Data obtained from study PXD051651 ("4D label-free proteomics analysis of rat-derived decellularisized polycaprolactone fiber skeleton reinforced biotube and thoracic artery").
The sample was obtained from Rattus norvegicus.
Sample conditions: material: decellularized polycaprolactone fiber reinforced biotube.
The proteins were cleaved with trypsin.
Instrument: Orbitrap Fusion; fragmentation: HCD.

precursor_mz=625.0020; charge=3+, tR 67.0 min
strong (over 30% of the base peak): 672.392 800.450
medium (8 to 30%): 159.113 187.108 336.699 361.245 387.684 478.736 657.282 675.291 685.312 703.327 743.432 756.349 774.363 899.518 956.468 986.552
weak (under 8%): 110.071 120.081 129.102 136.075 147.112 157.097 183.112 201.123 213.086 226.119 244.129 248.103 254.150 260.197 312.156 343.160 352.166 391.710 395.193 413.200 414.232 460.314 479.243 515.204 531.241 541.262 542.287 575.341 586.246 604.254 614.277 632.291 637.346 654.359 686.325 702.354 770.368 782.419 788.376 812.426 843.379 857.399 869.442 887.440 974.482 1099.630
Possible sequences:
  VSGTDATAALSVGAPDVTLK: 99%
Molecular formula: C80H137N21O30
Calculated mass: 1871.9840 Da
Explained intensity: 75%
Backbone bonds with an ion: 16 of 19
Protein match: AHNAK nucleoprotein (Ahnak, A0ABK0LFP9)
Location: 5149-5168
Neutral mass: 1871.984 Da
Fragment matches:
129.10	y1-H2O
147.11	y1
157.10	int(VG)
159.11	a2
183.11	int(LS-H2O)
187.11	b2
201.12	int(LS)
213.09	int(PD)
226.12	b3-H2O
244.13	b3
260.20	y2
312.16	int(PDV)
336.70	y6 2+
361.25	y3
413.20	int(PDVT)
460.31	y4
531.24	b6
575.34	y5
614.28	b7-H2O
632.29	b7
672.39	y6
685.31	b8-H2O
703.33	b8
743.43	y7
756.35	b9-H2O
774.36	b9
800.45	y8
869.44	b10-H2O
887.44	b10
899.52	y9
956.47	b11-H2O
974.48	b11
986.55	y10
1099.63	y11